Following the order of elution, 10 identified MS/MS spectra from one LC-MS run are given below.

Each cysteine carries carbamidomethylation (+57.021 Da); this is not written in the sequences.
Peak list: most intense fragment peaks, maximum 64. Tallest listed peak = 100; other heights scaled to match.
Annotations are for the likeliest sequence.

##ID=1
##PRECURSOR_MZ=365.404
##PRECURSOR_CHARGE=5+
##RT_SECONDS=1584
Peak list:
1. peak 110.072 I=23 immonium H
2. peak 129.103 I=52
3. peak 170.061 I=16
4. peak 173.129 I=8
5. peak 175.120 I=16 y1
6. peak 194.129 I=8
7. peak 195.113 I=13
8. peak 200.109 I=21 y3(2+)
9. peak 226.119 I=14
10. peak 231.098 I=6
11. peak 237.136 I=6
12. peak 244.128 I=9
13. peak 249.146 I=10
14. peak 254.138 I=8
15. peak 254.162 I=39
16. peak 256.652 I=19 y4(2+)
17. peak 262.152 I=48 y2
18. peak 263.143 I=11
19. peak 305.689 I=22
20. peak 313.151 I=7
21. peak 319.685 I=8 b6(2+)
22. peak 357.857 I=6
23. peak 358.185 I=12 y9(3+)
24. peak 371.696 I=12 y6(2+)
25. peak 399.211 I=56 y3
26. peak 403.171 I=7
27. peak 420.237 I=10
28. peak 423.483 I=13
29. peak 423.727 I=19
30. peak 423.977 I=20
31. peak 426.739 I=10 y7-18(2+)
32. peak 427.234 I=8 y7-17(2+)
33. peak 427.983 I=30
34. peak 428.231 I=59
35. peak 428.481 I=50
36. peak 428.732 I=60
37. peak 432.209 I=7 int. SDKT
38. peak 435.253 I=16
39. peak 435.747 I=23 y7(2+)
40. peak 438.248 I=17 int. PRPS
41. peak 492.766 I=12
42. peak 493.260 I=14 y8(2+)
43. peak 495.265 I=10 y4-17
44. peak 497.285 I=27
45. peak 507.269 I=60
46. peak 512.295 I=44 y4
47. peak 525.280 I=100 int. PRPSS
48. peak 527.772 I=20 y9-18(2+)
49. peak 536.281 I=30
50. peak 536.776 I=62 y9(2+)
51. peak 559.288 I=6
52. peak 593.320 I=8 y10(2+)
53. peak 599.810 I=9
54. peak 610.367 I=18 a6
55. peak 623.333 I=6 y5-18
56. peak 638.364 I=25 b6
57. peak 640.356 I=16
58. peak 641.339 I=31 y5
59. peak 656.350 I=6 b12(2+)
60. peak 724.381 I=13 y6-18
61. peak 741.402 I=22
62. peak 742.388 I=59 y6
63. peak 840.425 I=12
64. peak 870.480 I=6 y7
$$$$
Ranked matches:
1. LPRPSSLSDKTQ(deam)LHSR (0.99)
Molecular formula: C77H131N25O26

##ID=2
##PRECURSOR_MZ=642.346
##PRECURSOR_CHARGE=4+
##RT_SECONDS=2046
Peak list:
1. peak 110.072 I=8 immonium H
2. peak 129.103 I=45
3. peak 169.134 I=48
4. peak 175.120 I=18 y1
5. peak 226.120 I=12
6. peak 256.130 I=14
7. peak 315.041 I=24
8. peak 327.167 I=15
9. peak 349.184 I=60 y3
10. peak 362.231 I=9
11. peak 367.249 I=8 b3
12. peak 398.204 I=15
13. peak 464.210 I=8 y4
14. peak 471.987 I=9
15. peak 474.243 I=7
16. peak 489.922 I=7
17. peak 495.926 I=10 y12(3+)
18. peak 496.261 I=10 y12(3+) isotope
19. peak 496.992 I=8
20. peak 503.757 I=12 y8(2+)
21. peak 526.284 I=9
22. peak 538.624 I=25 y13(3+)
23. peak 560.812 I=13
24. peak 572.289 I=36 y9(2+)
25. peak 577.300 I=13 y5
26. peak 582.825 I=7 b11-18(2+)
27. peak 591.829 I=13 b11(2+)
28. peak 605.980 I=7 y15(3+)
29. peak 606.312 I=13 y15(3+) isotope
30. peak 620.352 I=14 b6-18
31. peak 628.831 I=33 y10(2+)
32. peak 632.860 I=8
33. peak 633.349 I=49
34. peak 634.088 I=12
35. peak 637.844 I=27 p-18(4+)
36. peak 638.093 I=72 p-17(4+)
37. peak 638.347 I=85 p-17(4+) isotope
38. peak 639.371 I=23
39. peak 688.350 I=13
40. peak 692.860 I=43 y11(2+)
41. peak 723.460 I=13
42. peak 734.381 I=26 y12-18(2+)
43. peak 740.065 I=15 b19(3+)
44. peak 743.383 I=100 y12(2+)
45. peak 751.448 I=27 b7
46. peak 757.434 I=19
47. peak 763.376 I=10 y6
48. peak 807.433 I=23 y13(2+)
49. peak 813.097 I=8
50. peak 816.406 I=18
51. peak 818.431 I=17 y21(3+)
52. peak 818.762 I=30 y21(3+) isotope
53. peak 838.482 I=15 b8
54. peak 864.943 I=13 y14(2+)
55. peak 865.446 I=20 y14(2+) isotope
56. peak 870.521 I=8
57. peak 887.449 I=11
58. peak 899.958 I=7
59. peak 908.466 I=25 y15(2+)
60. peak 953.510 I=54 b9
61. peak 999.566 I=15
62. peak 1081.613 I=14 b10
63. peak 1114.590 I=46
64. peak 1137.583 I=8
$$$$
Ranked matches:
1. LPRPSSLSDKTQLHSRWLDSSR (0.99)
Molecular formula: C110H180N36O35

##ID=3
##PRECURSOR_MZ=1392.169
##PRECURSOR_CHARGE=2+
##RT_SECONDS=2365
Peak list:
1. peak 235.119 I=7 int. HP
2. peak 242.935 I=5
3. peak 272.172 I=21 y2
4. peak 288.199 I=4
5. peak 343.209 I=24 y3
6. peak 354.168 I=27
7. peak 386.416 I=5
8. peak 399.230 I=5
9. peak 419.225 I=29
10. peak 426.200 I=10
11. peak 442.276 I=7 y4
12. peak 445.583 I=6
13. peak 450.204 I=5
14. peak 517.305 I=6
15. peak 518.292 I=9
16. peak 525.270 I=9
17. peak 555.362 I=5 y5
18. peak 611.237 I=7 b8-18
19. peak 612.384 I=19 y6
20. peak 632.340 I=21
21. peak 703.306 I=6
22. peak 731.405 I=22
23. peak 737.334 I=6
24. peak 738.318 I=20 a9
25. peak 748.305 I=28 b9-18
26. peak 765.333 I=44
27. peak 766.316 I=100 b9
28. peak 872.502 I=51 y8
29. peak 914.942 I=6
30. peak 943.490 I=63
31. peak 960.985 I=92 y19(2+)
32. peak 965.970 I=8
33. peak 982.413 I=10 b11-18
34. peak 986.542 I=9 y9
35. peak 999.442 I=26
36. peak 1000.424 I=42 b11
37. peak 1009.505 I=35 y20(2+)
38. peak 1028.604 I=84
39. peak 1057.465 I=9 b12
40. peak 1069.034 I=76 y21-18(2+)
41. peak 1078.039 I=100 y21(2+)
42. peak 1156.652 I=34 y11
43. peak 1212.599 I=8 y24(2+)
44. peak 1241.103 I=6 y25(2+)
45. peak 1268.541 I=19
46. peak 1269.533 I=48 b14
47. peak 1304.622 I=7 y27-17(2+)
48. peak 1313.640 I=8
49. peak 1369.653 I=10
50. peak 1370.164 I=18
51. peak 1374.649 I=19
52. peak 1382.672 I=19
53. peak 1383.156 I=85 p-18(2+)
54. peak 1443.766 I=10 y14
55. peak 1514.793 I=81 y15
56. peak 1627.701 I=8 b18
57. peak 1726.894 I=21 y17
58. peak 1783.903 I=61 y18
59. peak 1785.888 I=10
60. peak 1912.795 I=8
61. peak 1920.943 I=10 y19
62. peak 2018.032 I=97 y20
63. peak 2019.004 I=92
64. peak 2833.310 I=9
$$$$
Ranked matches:
1. TGSGGPGN(deam)HPHGPDASAEGLNPYGLVAPR (0.99)
Molecular formula: C119H179N37O41

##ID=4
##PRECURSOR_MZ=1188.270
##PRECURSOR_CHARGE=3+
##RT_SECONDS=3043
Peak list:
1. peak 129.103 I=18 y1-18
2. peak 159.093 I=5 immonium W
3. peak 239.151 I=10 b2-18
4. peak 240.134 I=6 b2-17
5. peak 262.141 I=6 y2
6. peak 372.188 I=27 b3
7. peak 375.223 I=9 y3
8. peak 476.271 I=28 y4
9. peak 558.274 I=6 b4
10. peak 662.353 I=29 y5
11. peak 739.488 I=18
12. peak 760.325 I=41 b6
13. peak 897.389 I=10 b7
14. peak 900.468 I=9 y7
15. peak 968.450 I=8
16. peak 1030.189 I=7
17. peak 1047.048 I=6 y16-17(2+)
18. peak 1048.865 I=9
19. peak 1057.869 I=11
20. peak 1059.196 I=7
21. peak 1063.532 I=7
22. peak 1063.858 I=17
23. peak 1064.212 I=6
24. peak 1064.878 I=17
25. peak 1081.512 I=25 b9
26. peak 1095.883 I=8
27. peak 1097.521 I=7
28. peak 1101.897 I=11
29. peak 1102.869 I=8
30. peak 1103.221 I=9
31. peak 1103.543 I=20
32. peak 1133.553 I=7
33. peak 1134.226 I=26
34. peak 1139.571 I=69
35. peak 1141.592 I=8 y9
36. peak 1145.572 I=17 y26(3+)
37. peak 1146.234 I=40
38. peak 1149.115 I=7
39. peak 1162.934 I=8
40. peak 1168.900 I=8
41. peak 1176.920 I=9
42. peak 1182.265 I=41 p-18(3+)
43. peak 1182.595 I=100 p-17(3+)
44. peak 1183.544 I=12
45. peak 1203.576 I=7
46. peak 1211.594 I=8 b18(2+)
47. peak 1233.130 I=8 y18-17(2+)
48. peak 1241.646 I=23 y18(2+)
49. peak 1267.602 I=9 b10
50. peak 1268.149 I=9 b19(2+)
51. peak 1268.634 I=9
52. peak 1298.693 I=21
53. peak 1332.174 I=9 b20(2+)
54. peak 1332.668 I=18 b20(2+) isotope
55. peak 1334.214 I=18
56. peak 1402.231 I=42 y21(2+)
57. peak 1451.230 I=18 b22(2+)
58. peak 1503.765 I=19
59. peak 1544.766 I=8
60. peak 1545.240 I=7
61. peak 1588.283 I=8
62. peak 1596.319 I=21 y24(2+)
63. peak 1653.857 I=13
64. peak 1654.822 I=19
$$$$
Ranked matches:
1. KQDWSDHAIWWEQKRQWLLQTHWTLDK (0.99)
Molecular formula: C166H236N46O43

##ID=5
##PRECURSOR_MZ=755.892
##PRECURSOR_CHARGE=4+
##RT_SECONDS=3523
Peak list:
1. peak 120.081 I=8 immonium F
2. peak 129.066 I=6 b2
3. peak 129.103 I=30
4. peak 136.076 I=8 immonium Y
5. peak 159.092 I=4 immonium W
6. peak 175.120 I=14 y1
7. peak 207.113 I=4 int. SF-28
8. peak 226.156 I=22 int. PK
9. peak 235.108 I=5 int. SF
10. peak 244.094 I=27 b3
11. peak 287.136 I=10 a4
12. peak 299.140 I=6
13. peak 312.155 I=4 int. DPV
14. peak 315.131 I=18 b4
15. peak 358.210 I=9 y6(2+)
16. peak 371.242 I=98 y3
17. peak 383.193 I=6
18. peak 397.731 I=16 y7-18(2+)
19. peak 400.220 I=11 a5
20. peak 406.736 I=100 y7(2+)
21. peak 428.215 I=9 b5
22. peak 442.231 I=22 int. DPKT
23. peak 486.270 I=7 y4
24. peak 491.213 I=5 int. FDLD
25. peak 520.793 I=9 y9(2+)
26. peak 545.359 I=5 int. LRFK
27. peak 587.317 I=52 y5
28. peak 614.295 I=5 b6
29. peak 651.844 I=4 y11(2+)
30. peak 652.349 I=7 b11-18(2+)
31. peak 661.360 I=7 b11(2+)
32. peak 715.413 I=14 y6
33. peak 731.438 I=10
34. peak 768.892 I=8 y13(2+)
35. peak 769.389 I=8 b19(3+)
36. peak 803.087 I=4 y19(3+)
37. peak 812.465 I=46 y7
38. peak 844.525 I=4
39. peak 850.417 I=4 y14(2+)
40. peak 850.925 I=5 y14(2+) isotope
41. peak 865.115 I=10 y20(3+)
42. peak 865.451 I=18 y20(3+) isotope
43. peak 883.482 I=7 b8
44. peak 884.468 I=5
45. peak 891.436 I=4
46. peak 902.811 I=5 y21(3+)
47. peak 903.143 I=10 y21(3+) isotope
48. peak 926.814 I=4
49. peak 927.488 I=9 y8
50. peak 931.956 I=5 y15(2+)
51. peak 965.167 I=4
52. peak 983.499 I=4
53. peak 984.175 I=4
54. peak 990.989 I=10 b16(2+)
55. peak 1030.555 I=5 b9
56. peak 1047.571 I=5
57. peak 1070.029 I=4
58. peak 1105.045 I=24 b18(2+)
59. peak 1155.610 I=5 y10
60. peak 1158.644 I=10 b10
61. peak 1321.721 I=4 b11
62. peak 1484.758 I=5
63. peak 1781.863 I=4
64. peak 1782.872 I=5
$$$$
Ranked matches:
1. AGDALWLRFKYYSFFDLDPKTDPVR (0.99)
Molecular formula: C144H206N34O38

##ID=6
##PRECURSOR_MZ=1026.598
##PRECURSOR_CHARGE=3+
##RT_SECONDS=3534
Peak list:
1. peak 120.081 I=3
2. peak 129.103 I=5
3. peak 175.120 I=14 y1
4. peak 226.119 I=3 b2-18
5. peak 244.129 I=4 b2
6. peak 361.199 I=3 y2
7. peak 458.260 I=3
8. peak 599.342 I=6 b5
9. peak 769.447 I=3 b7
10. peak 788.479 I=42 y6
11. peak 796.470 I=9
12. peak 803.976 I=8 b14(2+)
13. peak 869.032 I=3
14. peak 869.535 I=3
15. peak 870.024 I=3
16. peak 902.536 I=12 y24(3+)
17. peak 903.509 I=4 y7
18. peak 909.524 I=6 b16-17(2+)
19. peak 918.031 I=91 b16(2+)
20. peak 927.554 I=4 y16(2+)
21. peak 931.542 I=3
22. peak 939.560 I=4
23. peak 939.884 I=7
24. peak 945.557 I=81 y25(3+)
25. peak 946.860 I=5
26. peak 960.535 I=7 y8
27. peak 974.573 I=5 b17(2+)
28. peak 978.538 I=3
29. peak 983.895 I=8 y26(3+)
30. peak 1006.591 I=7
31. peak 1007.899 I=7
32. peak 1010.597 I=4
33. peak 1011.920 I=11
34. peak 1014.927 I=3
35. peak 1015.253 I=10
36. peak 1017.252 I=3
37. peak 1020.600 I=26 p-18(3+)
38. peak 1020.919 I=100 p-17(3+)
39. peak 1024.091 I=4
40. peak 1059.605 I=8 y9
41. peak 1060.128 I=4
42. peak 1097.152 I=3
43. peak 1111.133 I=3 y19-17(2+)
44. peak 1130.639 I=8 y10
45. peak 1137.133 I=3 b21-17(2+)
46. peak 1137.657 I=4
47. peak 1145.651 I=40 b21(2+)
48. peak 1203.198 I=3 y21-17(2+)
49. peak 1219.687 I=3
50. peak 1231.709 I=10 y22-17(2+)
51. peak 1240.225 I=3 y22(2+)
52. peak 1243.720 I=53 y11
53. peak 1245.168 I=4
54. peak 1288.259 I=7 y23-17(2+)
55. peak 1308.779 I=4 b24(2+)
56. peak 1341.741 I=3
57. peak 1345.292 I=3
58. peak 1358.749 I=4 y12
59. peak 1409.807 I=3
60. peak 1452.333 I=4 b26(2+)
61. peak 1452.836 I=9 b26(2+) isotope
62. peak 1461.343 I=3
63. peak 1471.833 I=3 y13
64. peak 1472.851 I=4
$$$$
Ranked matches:
1. KDEILGIANNRLIRIDLAVGDVVKTWR (0.99)
Molecular formula: C137H233N41O39

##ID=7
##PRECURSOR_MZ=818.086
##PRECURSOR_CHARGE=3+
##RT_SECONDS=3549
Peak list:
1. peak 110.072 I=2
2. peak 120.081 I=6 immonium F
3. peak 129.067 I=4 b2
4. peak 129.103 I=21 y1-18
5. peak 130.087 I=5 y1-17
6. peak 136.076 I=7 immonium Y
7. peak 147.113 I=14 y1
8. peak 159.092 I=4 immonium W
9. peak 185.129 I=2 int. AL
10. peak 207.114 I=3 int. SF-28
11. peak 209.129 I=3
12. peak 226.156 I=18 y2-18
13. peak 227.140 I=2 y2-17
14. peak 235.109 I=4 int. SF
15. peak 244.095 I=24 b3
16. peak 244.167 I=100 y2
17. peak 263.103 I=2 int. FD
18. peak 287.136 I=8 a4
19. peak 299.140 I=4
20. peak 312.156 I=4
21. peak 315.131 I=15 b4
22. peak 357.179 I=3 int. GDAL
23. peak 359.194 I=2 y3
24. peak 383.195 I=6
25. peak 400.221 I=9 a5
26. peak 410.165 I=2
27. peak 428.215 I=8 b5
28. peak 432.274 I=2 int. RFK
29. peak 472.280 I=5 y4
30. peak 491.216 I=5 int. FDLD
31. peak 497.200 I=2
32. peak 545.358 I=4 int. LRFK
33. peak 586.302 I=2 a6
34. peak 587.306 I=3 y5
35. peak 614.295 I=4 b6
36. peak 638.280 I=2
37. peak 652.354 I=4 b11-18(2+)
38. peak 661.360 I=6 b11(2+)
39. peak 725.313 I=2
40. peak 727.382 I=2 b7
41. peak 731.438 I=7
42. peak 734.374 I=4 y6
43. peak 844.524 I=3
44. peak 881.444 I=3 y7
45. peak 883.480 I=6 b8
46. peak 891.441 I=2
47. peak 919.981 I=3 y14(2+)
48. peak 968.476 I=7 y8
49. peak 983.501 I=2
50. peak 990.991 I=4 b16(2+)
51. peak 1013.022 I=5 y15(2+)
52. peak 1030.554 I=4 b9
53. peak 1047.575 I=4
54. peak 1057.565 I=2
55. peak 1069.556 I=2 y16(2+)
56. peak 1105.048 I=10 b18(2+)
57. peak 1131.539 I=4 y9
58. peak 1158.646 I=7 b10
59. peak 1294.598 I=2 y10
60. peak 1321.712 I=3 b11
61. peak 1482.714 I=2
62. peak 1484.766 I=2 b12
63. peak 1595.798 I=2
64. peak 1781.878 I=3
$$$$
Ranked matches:
1. AGDALWLRFKYYSFFDLDPK (0.99)
Molecular formula: C120H166N26O30

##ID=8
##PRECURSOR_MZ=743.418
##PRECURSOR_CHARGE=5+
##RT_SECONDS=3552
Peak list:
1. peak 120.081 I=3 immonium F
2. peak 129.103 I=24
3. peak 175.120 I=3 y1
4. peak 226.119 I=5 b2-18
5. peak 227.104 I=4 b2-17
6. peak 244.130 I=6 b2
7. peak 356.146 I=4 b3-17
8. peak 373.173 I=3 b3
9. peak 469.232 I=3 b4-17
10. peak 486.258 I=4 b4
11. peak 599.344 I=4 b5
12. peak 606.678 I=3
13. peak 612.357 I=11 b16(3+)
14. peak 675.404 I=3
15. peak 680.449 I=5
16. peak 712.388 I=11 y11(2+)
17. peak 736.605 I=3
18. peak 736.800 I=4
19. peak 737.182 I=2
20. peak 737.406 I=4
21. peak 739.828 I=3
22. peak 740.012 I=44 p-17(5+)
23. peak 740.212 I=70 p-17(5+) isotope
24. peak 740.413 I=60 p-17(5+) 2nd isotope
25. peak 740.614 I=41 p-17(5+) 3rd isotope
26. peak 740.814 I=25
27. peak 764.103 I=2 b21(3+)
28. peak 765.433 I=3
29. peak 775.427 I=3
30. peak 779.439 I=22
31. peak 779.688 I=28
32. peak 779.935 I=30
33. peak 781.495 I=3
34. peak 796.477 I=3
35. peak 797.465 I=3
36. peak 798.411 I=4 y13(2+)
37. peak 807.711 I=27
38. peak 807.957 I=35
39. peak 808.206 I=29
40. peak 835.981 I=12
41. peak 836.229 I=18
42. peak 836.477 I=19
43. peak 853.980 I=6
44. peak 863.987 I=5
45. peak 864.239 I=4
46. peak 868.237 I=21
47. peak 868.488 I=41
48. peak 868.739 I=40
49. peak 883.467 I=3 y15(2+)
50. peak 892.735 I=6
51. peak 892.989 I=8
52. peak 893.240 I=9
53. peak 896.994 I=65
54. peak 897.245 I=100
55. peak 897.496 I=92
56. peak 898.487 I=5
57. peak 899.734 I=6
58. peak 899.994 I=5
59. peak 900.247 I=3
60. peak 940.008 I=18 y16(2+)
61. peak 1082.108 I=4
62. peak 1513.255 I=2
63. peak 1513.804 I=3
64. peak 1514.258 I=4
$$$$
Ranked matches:
1. KDEILGIANNRLIRIDLAVGDVVKTWRFSNMR (0.90)
Molecular formula: C164H274N50O46S

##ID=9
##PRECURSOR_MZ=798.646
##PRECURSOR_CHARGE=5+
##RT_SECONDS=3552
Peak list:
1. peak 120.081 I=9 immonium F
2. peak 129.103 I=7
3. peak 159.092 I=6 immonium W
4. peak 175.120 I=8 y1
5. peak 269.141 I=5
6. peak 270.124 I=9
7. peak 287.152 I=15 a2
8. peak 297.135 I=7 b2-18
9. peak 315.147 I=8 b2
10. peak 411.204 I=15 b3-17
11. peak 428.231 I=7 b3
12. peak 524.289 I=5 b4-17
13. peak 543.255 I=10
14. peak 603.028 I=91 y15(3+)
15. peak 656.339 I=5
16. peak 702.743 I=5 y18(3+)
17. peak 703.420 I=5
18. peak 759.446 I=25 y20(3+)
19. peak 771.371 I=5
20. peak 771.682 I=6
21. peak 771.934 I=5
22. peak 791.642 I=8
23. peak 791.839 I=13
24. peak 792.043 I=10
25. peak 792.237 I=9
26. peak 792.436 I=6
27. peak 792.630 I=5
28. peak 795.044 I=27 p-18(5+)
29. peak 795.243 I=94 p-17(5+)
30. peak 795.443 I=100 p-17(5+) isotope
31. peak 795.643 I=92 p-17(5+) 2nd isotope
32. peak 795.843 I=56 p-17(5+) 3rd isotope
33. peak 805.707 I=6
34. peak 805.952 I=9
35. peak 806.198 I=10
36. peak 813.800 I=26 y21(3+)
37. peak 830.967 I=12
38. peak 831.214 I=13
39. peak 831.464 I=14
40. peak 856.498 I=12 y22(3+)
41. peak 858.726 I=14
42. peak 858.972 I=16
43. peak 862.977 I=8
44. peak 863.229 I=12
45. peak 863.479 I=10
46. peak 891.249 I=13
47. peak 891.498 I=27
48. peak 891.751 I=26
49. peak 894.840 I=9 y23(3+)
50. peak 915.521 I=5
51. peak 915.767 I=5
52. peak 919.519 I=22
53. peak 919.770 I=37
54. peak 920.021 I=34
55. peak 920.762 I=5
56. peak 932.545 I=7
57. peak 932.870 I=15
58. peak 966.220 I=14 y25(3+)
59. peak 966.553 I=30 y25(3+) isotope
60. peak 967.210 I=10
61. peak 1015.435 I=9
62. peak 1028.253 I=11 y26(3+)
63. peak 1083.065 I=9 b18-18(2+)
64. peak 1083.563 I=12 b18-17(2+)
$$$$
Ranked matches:
1. QWLLQTHWTLDKYGILADARLFFGPQHRPVILR (0.90)
Molecular formula: C189H286N52O44

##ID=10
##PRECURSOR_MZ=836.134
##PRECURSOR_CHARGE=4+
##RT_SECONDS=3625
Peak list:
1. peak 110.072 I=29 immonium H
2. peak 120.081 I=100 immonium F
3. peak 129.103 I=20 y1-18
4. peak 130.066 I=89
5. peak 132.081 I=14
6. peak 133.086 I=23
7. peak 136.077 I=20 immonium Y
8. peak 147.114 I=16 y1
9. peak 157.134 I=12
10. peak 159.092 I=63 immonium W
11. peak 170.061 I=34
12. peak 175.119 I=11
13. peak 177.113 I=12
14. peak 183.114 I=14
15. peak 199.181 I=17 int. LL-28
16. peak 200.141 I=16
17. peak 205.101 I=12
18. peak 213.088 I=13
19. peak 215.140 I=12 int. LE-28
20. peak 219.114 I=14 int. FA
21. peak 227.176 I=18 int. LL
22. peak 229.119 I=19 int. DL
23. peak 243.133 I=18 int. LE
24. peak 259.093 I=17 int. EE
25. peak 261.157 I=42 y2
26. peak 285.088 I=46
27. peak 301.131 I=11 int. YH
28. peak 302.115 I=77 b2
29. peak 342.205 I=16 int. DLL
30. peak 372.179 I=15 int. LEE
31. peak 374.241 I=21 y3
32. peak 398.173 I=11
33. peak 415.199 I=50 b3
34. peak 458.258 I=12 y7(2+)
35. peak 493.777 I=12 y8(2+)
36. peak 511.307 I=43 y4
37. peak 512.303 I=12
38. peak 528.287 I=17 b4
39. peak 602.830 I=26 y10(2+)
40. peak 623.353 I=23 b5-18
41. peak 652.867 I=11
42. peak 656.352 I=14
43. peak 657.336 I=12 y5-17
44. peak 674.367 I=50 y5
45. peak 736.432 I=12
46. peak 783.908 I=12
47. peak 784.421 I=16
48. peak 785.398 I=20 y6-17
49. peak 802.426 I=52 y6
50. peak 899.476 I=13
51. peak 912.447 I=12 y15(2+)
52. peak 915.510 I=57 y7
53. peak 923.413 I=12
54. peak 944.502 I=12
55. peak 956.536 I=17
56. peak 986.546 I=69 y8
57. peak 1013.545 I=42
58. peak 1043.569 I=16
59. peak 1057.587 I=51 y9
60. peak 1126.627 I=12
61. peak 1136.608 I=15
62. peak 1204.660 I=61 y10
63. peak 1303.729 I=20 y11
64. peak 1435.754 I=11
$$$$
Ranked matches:
1. WDLLLEEIDCTEEEMMVFAALQYHINK at M+1 (0.90)
Molecular formula: C149H226N34O47S3

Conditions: The sample under study is from Homo sapiens. The protein sample was treated with trypsin for digestion. Ions fragmented via HCD.